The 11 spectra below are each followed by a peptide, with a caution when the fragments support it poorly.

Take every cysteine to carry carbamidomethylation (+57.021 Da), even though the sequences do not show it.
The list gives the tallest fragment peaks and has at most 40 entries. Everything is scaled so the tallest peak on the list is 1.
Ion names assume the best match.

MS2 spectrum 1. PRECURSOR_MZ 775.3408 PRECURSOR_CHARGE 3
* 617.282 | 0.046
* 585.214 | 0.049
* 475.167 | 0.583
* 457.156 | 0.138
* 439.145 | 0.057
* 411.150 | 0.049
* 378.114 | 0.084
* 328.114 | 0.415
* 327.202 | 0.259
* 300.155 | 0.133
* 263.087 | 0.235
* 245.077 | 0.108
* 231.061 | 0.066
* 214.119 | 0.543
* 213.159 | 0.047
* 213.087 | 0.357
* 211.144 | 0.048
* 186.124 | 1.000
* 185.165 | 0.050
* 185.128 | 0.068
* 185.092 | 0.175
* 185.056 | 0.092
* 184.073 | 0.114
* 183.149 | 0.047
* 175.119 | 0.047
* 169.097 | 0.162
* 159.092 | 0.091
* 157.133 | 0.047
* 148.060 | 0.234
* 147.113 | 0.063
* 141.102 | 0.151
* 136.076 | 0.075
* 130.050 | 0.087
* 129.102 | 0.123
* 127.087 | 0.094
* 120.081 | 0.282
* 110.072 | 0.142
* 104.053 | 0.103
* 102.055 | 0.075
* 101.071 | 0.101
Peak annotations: 148.060 [y1+], 263.087 [y2+], 378.114 [y3+], 475.167 [y4+], 214.119 [b2+], 327.202 [b3+], 130.050 [y1-H2O+], 245.077 [y2-H2O+], 457.156 [y4-H2O+], 585.214 [y5-H2O+], 186.124 [a2+], 157.133 [int LA-CO], 185.092 [int PD-CO], 185.128 [int LA], 185.165 [int VL-CO], 213.087 [int PD], 213.159 [int VL], 231.061 [int DD], 300.155 [int LAD], 328.114 [int PDD], 101.071 [imm Q], 102.055 [imm E], 104.053 [imm M], 110.072 [imm H], 120.081 [imm F]
Proposed peptide: NVLADMMLNETHGFFQPDDE isolated at M+1 (prob. 85%)
Species: Neurospora crassa
Observed mass: 2323.001 Da (M+1 peak)

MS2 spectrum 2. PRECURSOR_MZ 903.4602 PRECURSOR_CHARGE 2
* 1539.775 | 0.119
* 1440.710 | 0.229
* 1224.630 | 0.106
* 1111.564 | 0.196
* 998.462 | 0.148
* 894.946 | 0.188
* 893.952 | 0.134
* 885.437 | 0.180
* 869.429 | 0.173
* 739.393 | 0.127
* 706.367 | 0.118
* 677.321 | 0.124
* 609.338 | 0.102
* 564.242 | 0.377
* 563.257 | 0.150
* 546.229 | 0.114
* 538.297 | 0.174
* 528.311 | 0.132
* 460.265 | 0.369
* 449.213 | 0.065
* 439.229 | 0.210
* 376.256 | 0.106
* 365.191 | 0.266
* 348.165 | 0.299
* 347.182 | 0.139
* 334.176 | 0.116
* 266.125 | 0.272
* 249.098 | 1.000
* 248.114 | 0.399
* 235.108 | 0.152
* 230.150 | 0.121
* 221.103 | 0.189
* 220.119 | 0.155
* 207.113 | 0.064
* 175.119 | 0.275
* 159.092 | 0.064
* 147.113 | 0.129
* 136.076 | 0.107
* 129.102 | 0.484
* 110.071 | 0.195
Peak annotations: 147.113 [y1+], 376.256 [y3+], 706.367 [y6+], 869.429 [y7+], 998.462 [y8+], 1111.564 [y9+], 1224.630 [y10+], 1440.710 [y12+], 1539.775 [y13+], 266.125 [b2+], 365.191 [b3+], 129.102 [y1-H2O+], 248.114 [b2-H2O+], 249.098 [b2-NH3+], 347.182 [b3-H2O+], 348.165 [b3-NH3+], 449.213 [b4-NH3+], 563.257 [b5-H2O+], 564.242 [b5-NH3+], 677.321 [b6-NH3+], 893.952 [parent-H2O++], 230.150 [int TK], 110.071 [imm H], 136.076 [imm Y]
Proposed peptide: QHVTDLLEYSNETKK isolated at M+1 (prob. 99%)
Species: Neurospora crassa
Observed mass: 1804.906 Da (M+1 peak)

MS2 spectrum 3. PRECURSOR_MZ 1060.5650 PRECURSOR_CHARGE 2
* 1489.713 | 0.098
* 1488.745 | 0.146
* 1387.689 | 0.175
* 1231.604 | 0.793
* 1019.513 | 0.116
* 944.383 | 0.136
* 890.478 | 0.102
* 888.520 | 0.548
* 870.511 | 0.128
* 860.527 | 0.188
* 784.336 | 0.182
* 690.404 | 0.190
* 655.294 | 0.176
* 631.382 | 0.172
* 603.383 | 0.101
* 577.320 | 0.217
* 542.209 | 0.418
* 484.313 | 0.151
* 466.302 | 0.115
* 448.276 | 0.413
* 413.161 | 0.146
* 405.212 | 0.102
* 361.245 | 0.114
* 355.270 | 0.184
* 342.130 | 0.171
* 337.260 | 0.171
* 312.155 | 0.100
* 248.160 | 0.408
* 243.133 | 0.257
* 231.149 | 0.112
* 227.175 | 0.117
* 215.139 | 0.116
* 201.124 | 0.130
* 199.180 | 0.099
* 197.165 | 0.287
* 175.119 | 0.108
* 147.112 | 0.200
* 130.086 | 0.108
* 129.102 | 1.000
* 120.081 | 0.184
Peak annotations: 147.112 [y1+], 248.160 [y2+], 361.245 [y3+], 448.276 [y4+], 577.320 [y5+], 690.404 [y6+], 890.478 [y8+], 1019.513 [y9+], 1231.604 [y11+], 1387.689 [y13+], 1488.745 [y14+], 355.270 [b3+], 484.313 [b4+], 631.382 [b5+], 888.520 [b8+], 129.102 [y1-H2O+], 130.086 [y1-NH3+], 337.260 [b3-H2O+], 466.302 [b4-H2O+], 870.511 [b8-H2O+], 603.383 [a5+], 860.527 [a8+], 199.180 [int LL-CO], 201.124 [int SL], 215.139 [int LT], 227.175 [int LL], 243.133 [int LE], 312.155 [int VPD], 342.130 [int PDE], 405.212 [int FTGV], 542.209 [int PDEAE], 655.294 [int PDEAEI], 120.081 [imm F]
Proposed peptide: KLLEFTGVPDEAEIESLTK isolated at M+1 (prob. 99%)
Species: Neurospora crassa
Observed mass: 2119.115 Da (M+1 peak)

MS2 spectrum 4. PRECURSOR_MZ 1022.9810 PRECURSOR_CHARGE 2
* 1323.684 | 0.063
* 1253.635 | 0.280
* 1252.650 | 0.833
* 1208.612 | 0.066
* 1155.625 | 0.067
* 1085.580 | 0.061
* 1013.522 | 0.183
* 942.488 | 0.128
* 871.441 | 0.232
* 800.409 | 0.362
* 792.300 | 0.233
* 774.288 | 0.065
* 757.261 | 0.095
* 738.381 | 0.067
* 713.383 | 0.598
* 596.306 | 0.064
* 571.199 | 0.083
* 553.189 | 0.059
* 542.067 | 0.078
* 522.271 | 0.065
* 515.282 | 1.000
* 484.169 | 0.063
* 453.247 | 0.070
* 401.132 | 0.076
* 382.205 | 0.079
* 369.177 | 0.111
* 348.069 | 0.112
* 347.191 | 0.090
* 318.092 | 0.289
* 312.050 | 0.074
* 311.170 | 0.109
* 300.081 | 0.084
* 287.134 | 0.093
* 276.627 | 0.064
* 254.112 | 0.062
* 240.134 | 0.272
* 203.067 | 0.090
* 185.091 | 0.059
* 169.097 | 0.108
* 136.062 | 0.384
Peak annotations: 347.191 [y3+], 515.282 [y5+], 713.383 [y7+], 800.409 [y8+], 871.441 [y9+], 942.488 [y10+], 1013.522 [y11+], 1252.650 [y14+], 1323.684 [y15+], 203.067 [b2+], 318.092 [b3+], 792.300 [b8+], 300.081 [b3-H2O+], 774.288 [b8-H2O+], 169.097 [int AP], 185.091 [int SP], 240.134 [int APA], 287.134 [int TNA], 311.170 [int APAA], 369.177 [int PAAE], 382.205 [int PAAAA], 453.247 [int PAAAAA]
Proposed peptide: SDDSTTNAPAAAAASPTPAAEK isolated at M+1 (prob. 99%)
Species: Neurospora crassa
Observed mass: 2043.947 Da (M+1 peak)

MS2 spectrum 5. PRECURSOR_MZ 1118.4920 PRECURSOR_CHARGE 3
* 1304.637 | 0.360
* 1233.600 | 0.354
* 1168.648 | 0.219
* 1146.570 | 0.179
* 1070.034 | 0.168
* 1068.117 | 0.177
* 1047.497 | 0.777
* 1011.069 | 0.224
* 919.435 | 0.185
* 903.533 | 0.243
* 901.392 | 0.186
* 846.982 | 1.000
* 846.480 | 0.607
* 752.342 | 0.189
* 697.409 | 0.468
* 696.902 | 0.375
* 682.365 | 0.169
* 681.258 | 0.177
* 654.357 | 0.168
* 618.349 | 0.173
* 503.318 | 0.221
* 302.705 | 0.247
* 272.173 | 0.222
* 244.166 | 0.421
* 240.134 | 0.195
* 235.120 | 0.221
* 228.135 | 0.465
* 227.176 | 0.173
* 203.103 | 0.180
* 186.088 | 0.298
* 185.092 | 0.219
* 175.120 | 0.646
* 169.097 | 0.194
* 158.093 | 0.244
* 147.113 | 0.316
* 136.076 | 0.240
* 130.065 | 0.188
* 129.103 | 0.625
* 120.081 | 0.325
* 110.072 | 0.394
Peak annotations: 147.113 [y1+], 503.318 [y4+], 618.349 [y5+], 919.435 [y8+], 1047.497 [y10+], 1146.570 [y11+], 1233.600 [y12+], 1304.637 [y13+], 681.258 [b13++], 129.103 [y1-H2O+], 203.103 [a2+], 228.135 [int VGA], 110.072 [imm H]
Proposed peptide: TEPHS[+79.9663]GNVSEAGDLASTTDVASVGAADDDKEVK isolated at M+1 (prob. 35%); alternatively T[+79.9663]EPHSGNVSEAGDLASTTDVASVGAADDDKEVK isolated at M+1 (prob. 25%); alternatively TEPHSGNVS[+79.9663]EAGDLASTTDVASVGAADDDKEVK isolated at M+1 (prob. 25%)
Species: Neurospora crassa
Observed mass: 3352.454 Da (M+1 peak)

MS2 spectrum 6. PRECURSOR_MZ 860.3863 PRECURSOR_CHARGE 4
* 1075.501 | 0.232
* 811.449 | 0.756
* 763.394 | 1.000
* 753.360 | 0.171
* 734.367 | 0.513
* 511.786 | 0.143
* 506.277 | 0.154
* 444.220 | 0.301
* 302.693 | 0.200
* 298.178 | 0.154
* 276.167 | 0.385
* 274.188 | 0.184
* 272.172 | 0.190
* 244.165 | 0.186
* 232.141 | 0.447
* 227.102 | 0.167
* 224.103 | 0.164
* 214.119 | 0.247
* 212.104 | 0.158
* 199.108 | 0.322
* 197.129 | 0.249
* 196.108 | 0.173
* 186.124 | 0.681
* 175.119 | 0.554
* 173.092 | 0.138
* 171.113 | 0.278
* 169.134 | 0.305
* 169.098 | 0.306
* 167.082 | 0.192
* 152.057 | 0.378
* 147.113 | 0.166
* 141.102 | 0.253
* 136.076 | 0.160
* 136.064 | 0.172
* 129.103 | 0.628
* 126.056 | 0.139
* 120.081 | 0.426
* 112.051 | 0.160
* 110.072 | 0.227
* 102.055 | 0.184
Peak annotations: none made
Proposed peptide: unidentified
Observed mass: 3437.516 Da

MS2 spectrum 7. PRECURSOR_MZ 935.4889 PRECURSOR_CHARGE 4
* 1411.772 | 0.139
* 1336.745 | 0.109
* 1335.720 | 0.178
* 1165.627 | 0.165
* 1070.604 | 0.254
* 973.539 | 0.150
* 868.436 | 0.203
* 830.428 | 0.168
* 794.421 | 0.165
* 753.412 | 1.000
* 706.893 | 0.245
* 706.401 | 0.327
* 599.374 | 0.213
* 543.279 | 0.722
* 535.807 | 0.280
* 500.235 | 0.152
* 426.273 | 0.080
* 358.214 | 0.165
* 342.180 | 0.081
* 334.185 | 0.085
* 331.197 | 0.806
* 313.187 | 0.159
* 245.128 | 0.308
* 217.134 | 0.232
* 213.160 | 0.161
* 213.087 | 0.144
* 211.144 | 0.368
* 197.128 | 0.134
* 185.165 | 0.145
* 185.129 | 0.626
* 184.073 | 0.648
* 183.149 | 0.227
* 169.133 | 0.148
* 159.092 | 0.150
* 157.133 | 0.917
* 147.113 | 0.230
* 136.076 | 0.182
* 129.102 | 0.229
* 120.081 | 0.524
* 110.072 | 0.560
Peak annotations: 147.113 [y1+], 331.197 [y3+], 543.279 [y5+], 753.412 [y7+], 868.436 [y8+], 1165.627 [y11+], 185.129 [b2+], 500.235 [b5+], 129.102 [y1-H2O+], 313.187 [y3-H2O+], 157.133 [a2+], 169.133 [int PV-CO], 183.149 [int LP-CO], 197.128 [int PV], 211.144 [int LP], 213.087 [int DP], 334.185 [int PVH], 110.072 [imm H], 136.076 [imm Y]
Proposed peptide: ALEDAMALAEQYAHSQLLPVHLAVALLDPLPDPSK isolated at M+2 (prob. 25%); alternatively ALEDAMALAEQ[+0.9840]YAHSQLLPVHLAVALLDPLPDPSK isolated at M+1 (prob. 15%); alternatively ALEDAMALAEQYAHSQ[+0.9840]LLPVHLAVALLDPLPDPSK isolated at M+1 (prob. 15%)
Observed mass: 3737.926 Da (M+2 peak)

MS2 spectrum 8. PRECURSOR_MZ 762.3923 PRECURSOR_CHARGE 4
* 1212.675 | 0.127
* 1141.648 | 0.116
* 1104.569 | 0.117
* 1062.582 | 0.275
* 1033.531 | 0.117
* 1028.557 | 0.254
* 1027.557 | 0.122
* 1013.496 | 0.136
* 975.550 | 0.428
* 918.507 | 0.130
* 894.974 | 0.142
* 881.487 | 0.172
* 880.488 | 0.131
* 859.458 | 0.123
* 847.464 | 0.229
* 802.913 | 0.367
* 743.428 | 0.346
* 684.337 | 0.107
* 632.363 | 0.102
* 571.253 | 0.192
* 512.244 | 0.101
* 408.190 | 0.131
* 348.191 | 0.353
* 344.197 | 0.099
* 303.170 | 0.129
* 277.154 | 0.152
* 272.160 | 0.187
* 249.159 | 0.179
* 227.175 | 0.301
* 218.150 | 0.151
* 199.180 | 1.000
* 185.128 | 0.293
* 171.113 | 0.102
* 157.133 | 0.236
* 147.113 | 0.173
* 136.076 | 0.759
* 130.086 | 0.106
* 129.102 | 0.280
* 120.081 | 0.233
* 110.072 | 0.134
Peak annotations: 147.113 [y1+], 408.190 [y3+], 571.253 [y4+], 684.337 [y5+], 1013.496 [y8+], 802.913 [b17++], 859.458 [b18++], 894.974 [b19++], 129.102 [y1-H2O+], 130.086 [y1-NH3+], 218.150 [b4-NH3++], 110.072 [imm H], 136.076 [imm Y]
Proposed peptide: KPIIGAVSGHALGGGCELALMTDIIYCTK isolated at M+1 (prob. 90%)
Species: Neurospora crassa
Observed mass: 3045.540 Da (M+1 peak)

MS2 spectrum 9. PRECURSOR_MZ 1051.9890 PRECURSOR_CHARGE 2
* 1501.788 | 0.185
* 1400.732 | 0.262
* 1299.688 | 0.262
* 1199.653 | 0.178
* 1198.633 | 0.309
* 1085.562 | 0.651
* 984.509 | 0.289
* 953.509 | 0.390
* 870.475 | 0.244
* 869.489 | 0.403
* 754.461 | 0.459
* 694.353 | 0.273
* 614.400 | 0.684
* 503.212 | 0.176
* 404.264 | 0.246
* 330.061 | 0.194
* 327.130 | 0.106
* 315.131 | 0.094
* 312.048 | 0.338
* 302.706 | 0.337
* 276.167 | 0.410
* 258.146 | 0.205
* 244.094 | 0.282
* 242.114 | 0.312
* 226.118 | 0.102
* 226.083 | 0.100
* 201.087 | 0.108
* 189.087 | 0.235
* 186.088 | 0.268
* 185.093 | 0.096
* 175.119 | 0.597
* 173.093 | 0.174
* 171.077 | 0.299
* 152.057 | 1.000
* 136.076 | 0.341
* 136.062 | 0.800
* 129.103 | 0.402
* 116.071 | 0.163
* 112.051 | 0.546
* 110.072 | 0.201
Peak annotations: 175.119 [y1+], 276.167 [y2+], 404.264 [y3+], 614.400 [y5+], 189.087 [b2+], 503.212 [b5+], 754.461 [y7-H3PO4+], 869.489 [y8-H3PO4+], 984.509 [y9-H3PO4+], 1085.562 [y10-H3PO4+], 1198.633 [y11-H3PO4+], 1299.688 [y12-H3PO4+], 1400.732 [y13-H3PO4+], 1501.788 [y14-H3PO4+], 171.077 [b2-H2O+], 242.114 [b3-H2O+], 173.093 [int TA], 186.088 [int AN], 226.083 [int NE-H2O], 244.094 [int NE], 315.131 [int ANE]
Proposed peptide: STANETTTLTDDAS[+79.9663]PIKTR isolated at M+1 (prob. 90%)
Species: Neurospora crassa
Observed mass: 2101.963 Da (M+1 peak)

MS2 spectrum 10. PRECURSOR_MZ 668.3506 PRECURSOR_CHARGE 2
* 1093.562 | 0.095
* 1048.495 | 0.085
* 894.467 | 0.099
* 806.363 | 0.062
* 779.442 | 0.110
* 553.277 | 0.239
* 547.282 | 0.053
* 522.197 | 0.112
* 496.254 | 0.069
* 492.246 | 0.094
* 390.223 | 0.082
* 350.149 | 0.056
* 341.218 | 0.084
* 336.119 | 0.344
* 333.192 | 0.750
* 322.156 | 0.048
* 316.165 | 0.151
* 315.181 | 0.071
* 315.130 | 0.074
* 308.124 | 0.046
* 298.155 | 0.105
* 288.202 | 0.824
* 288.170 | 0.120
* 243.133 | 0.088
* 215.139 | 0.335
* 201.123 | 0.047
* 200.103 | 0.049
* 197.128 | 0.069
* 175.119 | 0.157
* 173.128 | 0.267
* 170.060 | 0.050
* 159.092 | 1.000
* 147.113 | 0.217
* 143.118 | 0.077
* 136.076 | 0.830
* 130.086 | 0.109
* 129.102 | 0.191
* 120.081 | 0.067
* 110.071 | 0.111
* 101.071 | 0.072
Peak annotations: 175.119 [y1+], 288.202 [y2+], 779.442 [y6+], 390.223 [y6++], 894.467 [y7+], 1093.562 [y9+], 547.282 [y9++], 243.133 [b2+], 1048.495 [b9+], 215.139 [a2+], 315.130 [int AQD], 492.246 [int FKSD[+14.0157]], 101.071 [imm Q], 120.081 [imm F]
Proposed peptide: EIAQDFKSD[+14.0157]LR (prob. 70%); alternatively EIAQDFK[+14.0157]SDLR (prob. 20%)
Species: Neurospora crassa
Observed mass: 1334.687 Da

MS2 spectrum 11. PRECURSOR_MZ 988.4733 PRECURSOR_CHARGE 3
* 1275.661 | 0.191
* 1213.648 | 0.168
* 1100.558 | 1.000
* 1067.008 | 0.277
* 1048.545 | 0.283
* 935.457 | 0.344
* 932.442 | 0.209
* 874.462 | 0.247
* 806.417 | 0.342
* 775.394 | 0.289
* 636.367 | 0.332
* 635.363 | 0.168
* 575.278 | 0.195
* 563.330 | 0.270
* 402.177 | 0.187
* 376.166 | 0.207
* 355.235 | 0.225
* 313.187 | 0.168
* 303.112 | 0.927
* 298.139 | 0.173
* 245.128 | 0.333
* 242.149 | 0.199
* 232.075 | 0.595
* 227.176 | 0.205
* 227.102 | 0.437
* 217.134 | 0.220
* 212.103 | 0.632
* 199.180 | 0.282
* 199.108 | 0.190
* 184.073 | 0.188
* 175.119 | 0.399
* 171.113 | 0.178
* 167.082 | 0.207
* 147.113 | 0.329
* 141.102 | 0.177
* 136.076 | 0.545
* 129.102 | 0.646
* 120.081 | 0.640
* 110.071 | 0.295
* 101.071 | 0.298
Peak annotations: 175.119 [y1+], 575.278 [y5+], 775.394 [y7+], 874.462 [y8+], 1100.558 [y10+], 1213.648 [y11+], 232.075 [b2+], 303.112 [b3+], 402.177 [b4+], 242.149 [int AVA], 110.071 [imm H], 136.076 [imm Y]
Proposed peptide: ACAVAGYDGLYHELDILPEVSIAEEAR isolated at M+2 (prob. 90%)
Species: Neurospora crassa
Observed mass: 2962.398 Da (M+2 peak)

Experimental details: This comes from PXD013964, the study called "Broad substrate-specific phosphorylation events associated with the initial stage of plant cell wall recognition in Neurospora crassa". This sample is of Neurospora crassa origin. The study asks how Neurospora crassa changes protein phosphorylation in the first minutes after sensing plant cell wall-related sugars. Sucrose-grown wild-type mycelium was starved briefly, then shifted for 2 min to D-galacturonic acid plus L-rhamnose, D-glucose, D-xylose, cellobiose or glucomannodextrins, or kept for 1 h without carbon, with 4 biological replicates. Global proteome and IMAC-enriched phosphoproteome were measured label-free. The peptides result from digestion with trypsin. Data acquired on Q Exactive.